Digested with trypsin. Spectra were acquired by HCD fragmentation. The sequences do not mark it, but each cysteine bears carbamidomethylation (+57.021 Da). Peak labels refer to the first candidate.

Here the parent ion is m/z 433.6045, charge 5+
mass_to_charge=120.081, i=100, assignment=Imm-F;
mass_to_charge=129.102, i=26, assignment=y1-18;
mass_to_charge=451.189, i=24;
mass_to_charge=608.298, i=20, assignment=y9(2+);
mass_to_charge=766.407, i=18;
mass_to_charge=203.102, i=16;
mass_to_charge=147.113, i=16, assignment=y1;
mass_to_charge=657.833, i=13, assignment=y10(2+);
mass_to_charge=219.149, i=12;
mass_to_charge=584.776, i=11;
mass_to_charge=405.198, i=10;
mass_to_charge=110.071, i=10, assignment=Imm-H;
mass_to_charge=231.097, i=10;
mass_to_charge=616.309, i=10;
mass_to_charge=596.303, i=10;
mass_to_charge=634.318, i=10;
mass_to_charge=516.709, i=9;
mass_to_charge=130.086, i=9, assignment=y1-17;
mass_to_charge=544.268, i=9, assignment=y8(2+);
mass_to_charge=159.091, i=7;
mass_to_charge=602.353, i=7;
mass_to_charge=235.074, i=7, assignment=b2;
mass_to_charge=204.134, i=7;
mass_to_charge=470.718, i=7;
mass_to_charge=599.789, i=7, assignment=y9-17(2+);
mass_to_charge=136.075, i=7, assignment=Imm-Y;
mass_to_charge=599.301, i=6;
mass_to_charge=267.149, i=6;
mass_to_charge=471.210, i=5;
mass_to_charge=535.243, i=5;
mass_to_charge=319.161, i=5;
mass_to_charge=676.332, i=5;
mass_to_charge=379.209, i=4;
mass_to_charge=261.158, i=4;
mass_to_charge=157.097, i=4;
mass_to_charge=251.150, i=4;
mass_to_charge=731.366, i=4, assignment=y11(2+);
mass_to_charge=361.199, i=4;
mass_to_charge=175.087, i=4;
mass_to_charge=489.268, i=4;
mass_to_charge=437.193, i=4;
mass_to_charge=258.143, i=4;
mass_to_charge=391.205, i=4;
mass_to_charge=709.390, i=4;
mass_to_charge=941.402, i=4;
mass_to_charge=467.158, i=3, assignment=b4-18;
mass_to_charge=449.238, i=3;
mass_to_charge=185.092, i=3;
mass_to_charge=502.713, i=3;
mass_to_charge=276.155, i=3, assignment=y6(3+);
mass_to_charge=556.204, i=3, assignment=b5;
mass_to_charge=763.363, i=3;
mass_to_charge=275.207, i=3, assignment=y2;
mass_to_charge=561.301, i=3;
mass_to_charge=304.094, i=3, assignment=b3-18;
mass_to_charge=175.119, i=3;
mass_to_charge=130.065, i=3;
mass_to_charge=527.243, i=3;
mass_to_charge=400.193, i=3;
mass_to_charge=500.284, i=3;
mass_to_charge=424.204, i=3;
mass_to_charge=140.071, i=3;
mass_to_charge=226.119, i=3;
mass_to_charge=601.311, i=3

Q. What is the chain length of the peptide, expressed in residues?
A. Length: 17 residues.

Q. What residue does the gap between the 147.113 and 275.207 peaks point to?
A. Gap: 128.094 | Match: lysine (K) | Residue mass: 128.095

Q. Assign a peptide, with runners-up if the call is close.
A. M[+15.9949]SSYAFFVQTCREEHKK
ID confidence: 99%
Apparently also in the isolation window: VGLFSSQK [z=2] - b2 157.097, y4 449.238, y5 596.303, y6 709.390, y7 766.407